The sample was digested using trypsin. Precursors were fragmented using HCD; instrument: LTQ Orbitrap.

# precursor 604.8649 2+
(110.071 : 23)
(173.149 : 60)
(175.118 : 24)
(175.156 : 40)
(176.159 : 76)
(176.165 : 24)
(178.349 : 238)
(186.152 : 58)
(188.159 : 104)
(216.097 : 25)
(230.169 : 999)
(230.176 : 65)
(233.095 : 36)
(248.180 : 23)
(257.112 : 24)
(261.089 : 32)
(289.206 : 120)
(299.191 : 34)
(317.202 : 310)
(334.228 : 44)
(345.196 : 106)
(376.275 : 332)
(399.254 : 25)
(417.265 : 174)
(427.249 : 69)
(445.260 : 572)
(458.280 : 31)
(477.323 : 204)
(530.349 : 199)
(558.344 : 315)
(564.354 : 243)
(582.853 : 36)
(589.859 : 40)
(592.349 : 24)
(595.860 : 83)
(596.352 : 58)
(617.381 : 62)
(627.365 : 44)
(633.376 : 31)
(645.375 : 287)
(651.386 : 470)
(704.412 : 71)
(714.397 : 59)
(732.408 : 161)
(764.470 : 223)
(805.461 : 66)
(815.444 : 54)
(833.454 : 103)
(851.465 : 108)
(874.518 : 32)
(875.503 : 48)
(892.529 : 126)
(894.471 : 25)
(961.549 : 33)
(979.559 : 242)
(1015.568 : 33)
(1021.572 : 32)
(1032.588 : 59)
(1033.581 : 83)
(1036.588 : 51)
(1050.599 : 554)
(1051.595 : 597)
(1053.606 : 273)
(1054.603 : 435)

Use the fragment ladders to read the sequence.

With m/z 604.8649 and charge 2+, the precursor has a neutral mass of 1207.715 Da.

The y series goes from the C-terminus, and its starting value is water plus a proton (19.018):
y1 376.275: +357.257 = K(+229.16)
y2 477.323: +101.048 = T
y3 564.354: +87.031 = S
y4 651.386: +87.032 = S
y5 764.470: +113.084 = L/I
y6 892.529: +128.059 = Q
MH+ exceeds the last y ion by 316.19, corresponding to S with the terminal +229.16

The b ions, taken from the N-terminus, build up from a proton (1.007):
b1 317.202: +316.195 = S with the terminal +229.16
b2 445.260: +128.058 = Q
b3 558.344: +113.084 = L/I
b4 645.375: +87.031 = S
b5 732.408: +87.033 = S
b6 833.454: +101.046 = T
Delta mass, final b ion to full peptide (MH+ minus water): 357.26 = K(+229.16)

We match the spectrum to (+229.16)-SQLSSTK(+229.16), calculated mass 1207.718 Da. The mass differences alone cannot distinguish L from I.

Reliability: 99%
Ions assigned: {"y1+": 376.275, "y2+": 477.323, "y3+": 564.354, "y4+": 651.386, "y5+": 764.470, "y6+": 892.529, "b1+": 317.202, "b2+": 445.260, "b3+": 558.344, "b4+": 645.375, "b5+": 732.408, "b6+": 833.454, "y4-H2O+": 633.376, "y6-H2O+": 874.518, "y6-NH3+": 875.503, "b2-H2O+": 427.249, "b4-H2O+": 627.365, "b5-H2O+": 714.397, "b6-H2O+": 815.444, "a1+": 289.206, "a2+": 417.265, "a3+": 530.349, "a4+": 617.381, "a5+": 704.412, "a6+": 805.461, "prec-H2O++": 595.860, "prec-NH3++": 596.352, "intact tag": 230.169}